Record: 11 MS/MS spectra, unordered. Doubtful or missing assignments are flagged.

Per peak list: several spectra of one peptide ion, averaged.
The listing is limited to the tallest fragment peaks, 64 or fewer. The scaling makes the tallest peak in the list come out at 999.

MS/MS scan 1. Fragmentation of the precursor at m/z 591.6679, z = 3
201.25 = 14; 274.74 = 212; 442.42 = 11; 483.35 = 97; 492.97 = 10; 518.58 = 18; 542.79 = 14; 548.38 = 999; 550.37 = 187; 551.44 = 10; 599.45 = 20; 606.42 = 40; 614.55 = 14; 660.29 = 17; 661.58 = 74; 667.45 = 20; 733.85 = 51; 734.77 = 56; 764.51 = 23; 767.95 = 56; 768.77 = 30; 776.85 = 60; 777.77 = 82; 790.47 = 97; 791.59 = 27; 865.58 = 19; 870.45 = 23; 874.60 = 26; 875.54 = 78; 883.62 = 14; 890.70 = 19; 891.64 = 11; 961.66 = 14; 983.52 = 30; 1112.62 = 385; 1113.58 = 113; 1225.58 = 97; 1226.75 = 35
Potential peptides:
1. [iTRAQ8plex]-EAYDSIEIPK[iTRAQ8plex] (0.90)
Matched peaks:
201.25 = 14 "?"; 274.74 = 212 "y2++"; 442.42 = 11 "?"; 483.35 = 97 "b6-H2O++"; 492.97 = 10 "?"; 518.58 = 18 "?"; 542.79 = 14 "?"; 548.38 = 999 "y2"; 550.37 = 187 "?"; 551.44 = 10 "?"; 599.45 = 20 "?"; 606.42 = 40 "?"; 614.55 = 14 "?"; 660.29 = 17 "?"; 661.58 = 74 "?"; 667.45 = 20 "?"; 733.85 = 51 "?"; 734.77 = 56 "?"; 764.51 = 23 "?"; 767.95 = 56 "?"; 768.77 = 30 "?"; 776.85 = 60 "?"; 777.77 = 82 "?"; 790.47 = 97 "y4"; 791.59 = 27 "y4 isotope"; 865.58 = 19 "?"; 870.45 = 23 "b5"; 874.60 = 26 "?"; 875.54 = 78 "?"; 883.62 = 14 "?"; 890.70 = 19 "?"; 891.64 = 11 "?"; 961.66 = 14 "?"; 983.52 = 30 "b6"; 1112.62 = 385 "b7"; 1113.58 = 113 "b7 isotope"; 1225.58 = 97 "b8"; 1226.75 = 35 "b8 isotope"

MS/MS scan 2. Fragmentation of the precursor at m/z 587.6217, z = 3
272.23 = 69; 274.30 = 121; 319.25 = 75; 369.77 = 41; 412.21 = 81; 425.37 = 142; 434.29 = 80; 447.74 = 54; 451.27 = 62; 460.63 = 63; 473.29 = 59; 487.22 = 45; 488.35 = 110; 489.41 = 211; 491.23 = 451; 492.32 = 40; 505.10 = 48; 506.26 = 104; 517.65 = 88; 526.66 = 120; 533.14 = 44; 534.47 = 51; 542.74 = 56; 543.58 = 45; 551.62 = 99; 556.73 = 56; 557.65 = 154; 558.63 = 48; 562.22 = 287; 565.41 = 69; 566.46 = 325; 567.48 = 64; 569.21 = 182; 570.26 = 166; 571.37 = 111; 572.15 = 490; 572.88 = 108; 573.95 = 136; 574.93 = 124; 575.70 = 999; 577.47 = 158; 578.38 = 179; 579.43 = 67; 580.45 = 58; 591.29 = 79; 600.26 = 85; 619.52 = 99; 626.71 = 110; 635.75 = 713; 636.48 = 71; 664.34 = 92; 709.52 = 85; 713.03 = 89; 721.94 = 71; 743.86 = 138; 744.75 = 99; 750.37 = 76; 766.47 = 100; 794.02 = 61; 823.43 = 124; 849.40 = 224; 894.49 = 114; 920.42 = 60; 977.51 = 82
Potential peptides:
1. [iTRAQ8plex]-GGSPYGAGTFAGDGSR (0.99)
Matched peaks:
272.23 = 69 "?"; 274.30 = 121 "?"; 319.25 = 75 "y3"; 369.77 = 41 "?"; 412.21 = 81 "?"; 425.37 = 142 "y9-H2O++"; 434.29 = 80 "?"; 447.74 = 54 "?"; 451.27 = 62 "?"; 460.63 = 63 "?"; 473.29 = 59 "y5-H2O"; 487.22 = 45 "?"; 488.35 = 110 "b3-H2O"; 489.41 = 211 "?"; 491.23 = 451 "y5"; 492.32 = 40 "y5 isotope"; 505.10 = 48 "?"; 506.26 = 104 "b3"; 517.65 = 88 "?"; 526.66 = 120 "b9++"; 533.14 = 44 "?"; 534.47 = 51 "?"; 542.74 = 56 "?"; 543.58 = 45 "?"; 551.62 = 99 "?"; 556.73 = 56 "?"; 557.65 = 154 "?"; 558.63 = 48 "?"; 562.22 = 287 "y6"; 565.41 = 69 "?"; 566.46 = 325 "?"; 567.48 = 64 "?"; 569.21 = 182 "?"; 570.26 = 166 "?"; 571.37 = 111 "?"; 572.15 = 490 "?"; 572.88 = 108 "?"; 573.95 = 136 "?"; 574.93 = 124 "?"; 575.70 = 999 "?"; 577.47 = 158 "?"; 578.38 = 179 "?"; 579.43 = 67 "?"; 580.45 = 58 "?"; 591.29 = 79 "?"; 600.26 = 85 "b10++"; 619.52 = 99 "?"; 626.71 = 110 "?"; 635.75 = 713 "b11++"; 636.48 = 71 "?"; 664.34 = 92 "b12++"; 709.52 = 85 "y7"; 713.03 = 89 "b13-H2O++"; 721.94 = 71 "b13++"; 743.86 = 138 "?"; 744.75 = 99 "?"; 750.37 = 76 "b14++"; 766.47 = 100 "b5"; 794.02 = 61 "b15++"; 823.43 = 124 "b6"; 849.40 = 224 "?"; 894.49 = 114 "b7"; 920.42 = 60 "?"; 977.51 = 82 "?"

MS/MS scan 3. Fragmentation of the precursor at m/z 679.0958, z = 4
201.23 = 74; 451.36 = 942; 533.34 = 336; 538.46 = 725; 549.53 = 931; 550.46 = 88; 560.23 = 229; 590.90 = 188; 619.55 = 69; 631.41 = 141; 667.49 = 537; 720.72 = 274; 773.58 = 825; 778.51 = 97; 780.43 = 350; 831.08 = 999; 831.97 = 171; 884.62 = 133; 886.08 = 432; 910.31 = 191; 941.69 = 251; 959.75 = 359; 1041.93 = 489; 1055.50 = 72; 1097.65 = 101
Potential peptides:
1. [iTRAQ8plex]-DLVFFQNGMMEPWFESK[iTRAQ8plex] (0.90)
Matched peaks:
201.23 = 74 "?"; 451.36 = 942 "y1"; 533.34 = 336 "b2"; 538.46 = 725 "y2"; 549.53 = 931 "y6++"; 550.46 = 88 "?"; 560.23 = 229 "?"; 590.90 = 188 "?"; 619.55 = 69 "?"; 631.41 = 141 "?"; 667.49 = 537 "y3"; 720.72 = 274 "?"; 773.58 = 825 "y10++"; 778.51 = 97 "?"; 780.43 = 350 "?"; 831.08 = 999 "?"; 831.97 = 171 "?"; 884.62 = 133 "?"; 886.08 = 432 "?"; 910.31 = 191 "?"; 941.69 = 251 "b13-H2O++"; 959.75 = 359 "?"; 1041.93 = 489 "y14++"; 1055.50 = 72 "?"; 1097.65 = 101 "y6"

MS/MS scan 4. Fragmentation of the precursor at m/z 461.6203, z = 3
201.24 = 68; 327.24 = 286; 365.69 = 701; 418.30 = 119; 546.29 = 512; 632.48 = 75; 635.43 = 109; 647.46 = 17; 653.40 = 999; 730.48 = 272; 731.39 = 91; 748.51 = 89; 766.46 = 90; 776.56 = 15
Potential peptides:
1. [iTRAQ8plex]-AGIALSDK[iTRAQ8plex] (0.90)
Matched peaks:
201.24 = 68 "?"; 327.24 = 286 "y3++"; 365.69 = 701 "b5++"; 418.30 = 119 "?"; 546.29 = 512 "b3"; 632.48 = 75 "?"; 635.43 = 109 "y3-H2O"; 647.46 = 17 "?"; 653.40 = 999 "y3"; 730.48 = 272 "b5"; 731.39 = 91 "b5 isotope"; 748.51 = 89 "y4-H2O"; 766.46 = 90 "y4"; 776.56 = 15 "?"

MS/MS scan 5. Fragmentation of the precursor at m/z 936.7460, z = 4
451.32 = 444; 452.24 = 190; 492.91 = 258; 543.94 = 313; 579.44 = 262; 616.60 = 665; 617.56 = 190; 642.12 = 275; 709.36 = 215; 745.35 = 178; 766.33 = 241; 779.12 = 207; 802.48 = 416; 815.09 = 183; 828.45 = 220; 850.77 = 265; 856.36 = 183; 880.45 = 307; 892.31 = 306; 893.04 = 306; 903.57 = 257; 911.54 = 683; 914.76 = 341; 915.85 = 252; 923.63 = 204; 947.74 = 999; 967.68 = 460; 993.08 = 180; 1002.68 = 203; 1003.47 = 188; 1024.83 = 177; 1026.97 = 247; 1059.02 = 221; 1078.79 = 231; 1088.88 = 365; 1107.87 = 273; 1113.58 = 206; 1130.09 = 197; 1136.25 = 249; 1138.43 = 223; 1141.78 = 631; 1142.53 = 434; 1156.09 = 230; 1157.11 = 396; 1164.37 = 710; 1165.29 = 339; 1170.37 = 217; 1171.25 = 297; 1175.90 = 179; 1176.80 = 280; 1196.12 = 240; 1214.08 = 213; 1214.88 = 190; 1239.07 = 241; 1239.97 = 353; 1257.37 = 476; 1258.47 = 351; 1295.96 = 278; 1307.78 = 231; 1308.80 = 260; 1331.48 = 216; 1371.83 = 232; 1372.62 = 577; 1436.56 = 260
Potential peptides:
1. [iTRAQ8plex]-VAAAAGGTVQTSVNNIIDEVLGTC[Carbamidomethyl]EIFEEK[iTRAQ8plex] (0.99)
Matched peaks:
451.32 = 444 "y1"; 452.24 = 190 "?"; 492.91 = 258 "?"; 543.94 = 313 "?"; 579.44 = 262 "?"; 616.60 = 665 "?"; 617.56 = 190 "?"; 642.12 = 275 "?"; 709.36 = 215 "y3"; 745.35 = 178 "b6"; 766.33 = 241 "?"; 779.12 = 207 "?"; 802.48 = 416 "b7"; 815.09 = 183 "?"; 828.45 = 220 "?"; 850.77 = 265 "?"; 856.36 = 183 "y4"; 880.45 = 307 "b16++"; 892.31 = 306 "?"; 893.04 = 306 "?"; 903.57 = 257 "b8"; 911.54 = 683 "?"; 914.76 = 341 "?"; 915.85 = 252 "?"; 923.63 = 204 "?"; 947.74 = 999 "?"; 967.68 = 460 "?"; 993.08 = 180 "?"; 1002.68 = 203 "b9"; 1003.47 = 188 "?"; 1024.83 = 177 "?"; 1026.97 = 247 "?"; 1059.02 = 221 "b19++"; 1078.79 = 231 "?"; 1088.88 = 365 "?"; 1107.87 = 273 "?"; 1113.58 = 206 "b10-NH3"; 1130.09 = 197 "?"; 1136.25 = 249 "?"; 1138.43 = 223 "?"; 1141.78 = 631 "?"; 1142.53 = 434 "?"; 1156.09 = 230 "?"; 1157.11 = 396 "?"; 1164.37 = 710 "y17++"; 1165.29 = 339 "?"; 1170.37 = 217 "?"; 1171.25 = 297 "?"; 1175.90 = 179 "?"; 1176.80 = 280 "?"; 1196.12 = 240 "?"; 1214.08 = 213 "y18++"; 1214.88 = 190 "?"; 1239.07 = 241 "?"; 1239.97 = 353 "?"; 1257.37 = 476 "y19++"; 1258.47 = 351 "?"; 1295.96 = 278 "?"; 1307.78 = 231 "y20++"; 1308.80 = 260 "?"; 1331.48 = 216 "?"; 1371.83 = 232 "y21++"; 1372.62 = 577 "?"; 1436.56 = 260 "?"

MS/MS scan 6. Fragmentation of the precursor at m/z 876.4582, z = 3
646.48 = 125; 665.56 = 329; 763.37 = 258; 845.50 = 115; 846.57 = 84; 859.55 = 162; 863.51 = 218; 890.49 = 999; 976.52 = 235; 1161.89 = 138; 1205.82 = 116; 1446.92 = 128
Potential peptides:
1. [iTRAQ8plex]-NN[Deamidated]LGWPYEPFQVPDDVK[iTRAQ8plex] (0.30)
2. [iTRAQ8plex]-N[Deamidated]NLGWPYEPFQVPDDVK[iTRAQ8plex] (0.20)
3. [iTRAQ8plex]-NNLGWPYEPFQ[Deamidated]VPDDVK[iTRAQ8plex] (0.05)
Matched peaks (best match):
646.48 = 125 "?"; 665.56 = 329 "y3"; 763.37 = 258 "y4-NH3"; 845.50 = 115 "?"; 846.57 = 84 "?"; 859.55 = 162 "y5-H2O"; 863.51 = 218 "?"; 890.49 = 999 "b5"; 976.52 = 235 "y6"; 1161.89 = 138 "?"; 1205.82 = 116 "?"; 1446.92 = 128 "?"

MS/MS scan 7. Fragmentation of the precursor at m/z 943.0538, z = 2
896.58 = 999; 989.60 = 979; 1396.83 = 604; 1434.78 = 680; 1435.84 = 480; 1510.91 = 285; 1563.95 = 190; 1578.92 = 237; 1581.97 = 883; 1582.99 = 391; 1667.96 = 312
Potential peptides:
1. [iTRAQ8plex]-AIASNIDANFLK[iTRAQ8plex] (0.90)
Matched peaks:
896.58 = 999 "y5"; 989.60 = 979 "b7"; 1396.83 = 604 "y10"; 1434.78 = 680 "b11"; 1435.84 = 480 "b11 isotope"; 1510.91 = 285 "?"; 1563.95 = 190 "?"; 1578.92 = 237 "?"; 1581.97 = 883 "?"; 1582.99 = 391 "?"; 1667.96 = 312 "?"

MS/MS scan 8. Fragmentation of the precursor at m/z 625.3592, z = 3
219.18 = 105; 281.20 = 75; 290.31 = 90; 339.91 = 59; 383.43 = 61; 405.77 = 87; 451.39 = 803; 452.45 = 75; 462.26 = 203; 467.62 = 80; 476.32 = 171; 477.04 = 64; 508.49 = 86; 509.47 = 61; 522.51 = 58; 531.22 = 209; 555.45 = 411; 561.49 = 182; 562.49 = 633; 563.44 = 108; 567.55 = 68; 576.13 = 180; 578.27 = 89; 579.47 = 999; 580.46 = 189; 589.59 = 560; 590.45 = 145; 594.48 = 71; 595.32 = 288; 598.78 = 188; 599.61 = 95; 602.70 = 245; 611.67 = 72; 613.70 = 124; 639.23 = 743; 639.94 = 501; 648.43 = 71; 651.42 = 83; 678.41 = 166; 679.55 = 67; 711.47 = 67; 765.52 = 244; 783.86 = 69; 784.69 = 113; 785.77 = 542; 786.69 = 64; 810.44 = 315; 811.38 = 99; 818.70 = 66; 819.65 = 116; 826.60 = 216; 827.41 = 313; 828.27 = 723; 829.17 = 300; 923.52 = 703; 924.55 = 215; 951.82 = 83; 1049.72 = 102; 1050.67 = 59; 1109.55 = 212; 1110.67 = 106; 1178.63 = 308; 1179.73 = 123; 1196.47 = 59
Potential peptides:
1. [iTRAQ8plex]-GFSDVIWSVQK[iTRAQ8plex] (0.99)
Matched peaks:
219.18 = 105 "?"; 281.20 = 75 "?"; 290.31 = 90 "y2++"; 339.91 = 59 "y3++"; 383.43 = 61 "y4++"; 405.77 = 87 "b5++"; 451.39 = 803 "y1"; 452.45 = 75 "y1 isotope"; 462.26 = 203 "b6++"; 467.62 = 80 "?"; 476.32 = 171 "y5++"; 477.04 = 64 "?"; 508.49 = 86 "?"; 509.47 = 61 "?"; 522.51 = 58 "?"; 531.22 = 209 "?"; 555.45 = 411 "b7++"; 561.49 = 182 "?"; 562.49 = 633 "?"; 563.44 = 108 "?"; 567.55 = 68 "?"; 576.13 = 180 "?"; 578.27 = 89 "b3-H2O"; 579.47 = 999 "y2"; 580.46 = 189 "y2 isotope"; 589.59 = 560 "?"; 590.45 = 145 "?"; 594.48 = 71 "?"; 595.32 = 288 "?"; 598.78 = 188 "b8++"; 599.61 = 95 "?"; 602.70 = 245 "?"; 611.67 = 72 "?"; 613.70 = 124 "?"; 639.23 = 743 "?"; 639.94 = 501 "y8++"; 648.43 = 71 "b9++"; 651.42 = 83 "?"; 678.41 = 166 "y3"; 679.55 = 67 "y3 isotope"; 711.47 = 67 "b4"; 765.52 = 244 "y4"; 783.86 = 69 "?"; 784.69 = 113 "?"; 785.77 = 542 "?"; 786.69 = 64 "?"; 810.44 = 315 "b5"; 811.38 = 99 "b5 isotope"; 818.70 = 66 "?"; 819.65 = 116 "?"; 826.60 = 216 "?"; 827.41 = 313 "?"; 828.27 = 723 "?"; 829.17 = 300 "?"; 923.52 = 703 "b6"; 924.55 = 215 "b6 isotope"; 951.82 = 83 "?"; 1049.72 = 102 "?"; 1050.67 = 59 "?"; 1109.55 = 212 "b7"; 1110.67 = 106 "b7 isotope"; 1178.63 = 308 "b8-H2O"; 1179.73 = 123 "b8-H2O isotope"; 1196.47 = 59 "?"

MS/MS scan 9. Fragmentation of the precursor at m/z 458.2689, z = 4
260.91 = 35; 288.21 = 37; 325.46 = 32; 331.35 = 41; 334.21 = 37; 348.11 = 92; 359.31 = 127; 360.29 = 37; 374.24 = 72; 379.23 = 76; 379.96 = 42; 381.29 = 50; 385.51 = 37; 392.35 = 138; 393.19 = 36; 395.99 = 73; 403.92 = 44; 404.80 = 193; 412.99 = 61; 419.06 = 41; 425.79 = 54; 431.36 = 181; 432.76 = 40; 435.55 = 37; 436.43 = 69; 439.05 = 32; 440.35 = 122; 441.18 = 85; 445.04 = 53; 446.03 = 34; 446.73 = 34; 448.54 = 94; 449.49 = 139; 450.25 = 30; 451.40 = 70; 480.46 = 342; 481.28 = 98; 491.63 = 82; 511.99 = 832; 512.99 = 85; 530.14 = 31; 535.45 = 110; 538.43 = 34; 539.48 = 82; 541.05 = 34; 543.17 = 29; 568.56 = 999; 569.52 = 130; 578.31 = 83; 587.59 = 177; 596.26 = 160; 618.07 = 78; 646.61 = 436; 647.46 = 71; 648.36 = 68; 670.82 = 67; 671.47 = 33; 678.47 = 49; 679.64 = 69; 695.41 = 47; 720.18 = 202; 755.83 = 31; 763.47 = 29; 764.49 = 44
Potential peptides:
1. [iTRAQ8plex]-SFGVLIHDQGIALR (0.99)
Matched peaks:
260.91 = 35 "?"; 288.21 = 37 "y2"; 325.46 = 32 "?"; 331.35 = 41 "?"; 334.21 = 37 "?"; 348.11 = 92 "?"; 359.31 = 127 "y3"; 360.29 = 37 "y3 isotope"; 374.24 = 72 "?"; 379.23 = 76 "?"; 379.96 = 42 "?"; 381.29 = 50 "?"; 385.51 = 37 "?"; 392.35 = 138 "b1"; 393.19 = 36 "b1 isotope"; 395.99 = 73 "?"; 403.92 = 44 "?"; 404.80 = 193 "?"; 412.99 = 61 "?"; 419.06 = 41 "?"; 425.79 = 54 "?"; 431.36 = 181 "?"; 432.76 = 40 "?"; 435.55 = 37 "?"; 436.43 = 69 "?"; 439.05 = 32 "?"; 440.35 = 122 "?"; 441.18 = 85 "?"; 445.04 = 53 "?"; 446.03 = 34 "?"; 446.73 = 34 "?"; 448.54 = 94 "?"; 449.49 = 139 "?"; 450.25 = 30 "?"; 451.40 = 70 "?"; 480.46 = 342 "y13+++"; 481.28 = 98 "?"; 491.63 = 82 "?"; 511.99 = 832 "y9++"; 512.99 = 85 "?"; 530.14 = 31 "?"; 535.45 = 110 "?"; 538.43 = 34 "?"; 539.48 = 82 "b2"; 541.05 = 34 "?"; 543.17 = 29 "?"; 568.56 = 999 "y10++ or a3"; 569.52 = 130 "?"; 578.31 = 83 "b3-H2O or b8-H2O++"; 587.59 = 177 "b8++"; 596.26 = 160 "b3"; 618.07 = 78 "?"; 646.61 = 436 "y12++"; 647.46 = 71 "?"; 648.36 = 68 "?"; 670.82 = 67 "?"; 671.47 = 33 "?"; 678.47 = 49 "?"; 679.64 = 69 "?"; 695.41 = 47 "b4"; 720.18 = 202 "y13++"; 755.83 = 31 "?"; 763.47 = 29 "?"; 764.49 = 44 "?"

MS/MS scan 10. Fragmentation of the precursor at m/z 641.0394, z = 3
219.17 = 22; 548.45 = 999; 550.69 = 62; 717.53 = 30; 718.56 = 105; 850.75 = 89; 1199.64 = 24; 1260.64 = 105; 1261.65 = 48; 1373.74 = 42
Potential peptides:
1. [iTRAQ8plex]-C[Carbamidomethyl]VPSLNLGDIPK[iTRAQ8plex] (0.60)
Matched peaks:
219.17 = 22 "?"; 548.45 = 999 "y2"; 550.69 = 62 "?"; 717.53 = 30 "?"; 718.56 = 105 "?"; 850.75 = 89 "?"; 1199.64 = 24 "?"; 1260.64 = 105 "b9 or y9"; 1261.65 = 48 "?"; 1373.74 = 42 "b10"

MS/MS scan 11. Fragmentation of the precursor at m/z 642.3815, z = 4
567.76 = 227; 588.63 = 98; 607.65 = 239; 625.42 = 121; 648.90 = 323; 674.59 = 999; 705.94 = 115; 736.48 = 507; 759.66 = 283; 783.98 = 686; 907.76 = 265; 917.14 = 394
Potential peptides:
1. [iTRAQ8plex]-VK[iTRAQ8plex]PSSPAELEALMGPK[iTRAQ8plex] (0.60)
Matched peaks:
567.76 = 227 "?"; 588.63 = 98 "?"; 607.65 = 239 "?"; 625.42 = 121 "?"; 648.90 = 323 "?"; 674.59 = 999 "?"; 705.94 = 115 "?"; 736.48 = 507 "y4"; 759.66 = 283 "b9++"; 783.98 = 686 "?"; 907.76 = 265 "?"; 917.14 = 394 "?"

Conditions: The sample is from Arabidopsis thaliana. Fragmentation method: CID. Low-resolution MS/MS; allow 0.5 m/z on fragment masses.